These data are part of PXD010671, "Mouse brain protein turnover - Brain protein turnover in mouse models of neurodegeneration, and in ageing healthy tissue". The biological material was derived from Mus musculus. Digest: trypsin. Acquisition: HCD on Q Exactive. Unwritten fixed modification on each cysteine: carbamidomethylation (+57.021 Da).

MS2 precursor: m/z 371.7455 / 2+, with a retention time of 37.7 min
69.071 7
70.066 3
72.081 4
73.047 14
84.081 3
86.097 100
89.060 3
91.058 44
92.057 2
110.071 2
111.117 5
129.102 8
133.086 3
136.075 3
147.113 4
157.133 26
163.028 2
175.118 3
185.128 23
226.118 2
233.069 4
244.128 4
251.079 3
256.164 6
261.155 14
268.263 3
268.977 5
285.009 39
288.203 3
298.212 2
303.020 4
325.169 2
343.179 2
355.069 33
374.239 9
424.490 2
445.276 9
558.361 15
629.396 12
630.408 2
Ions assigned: 84.081 [imm(K-NH3)]; 86.097 [imm(L/I)]; 129.102 [y1-H2O]; 147.113 [y1]; 157.133 [a2]; 185.128 [b2]; 244.128 [y2-NH3]; 256.164 [int. ALA]; 261.155 [y2]; 298.212 [b3]; 374.239 [y3]; 445.276 [y4]; 558.361 [y5]; 629.396 [y6]
Best match: IALALNK, probability 0.65 or LALALNK, probability 0.30
Precursor neutral mass: 741.476 Da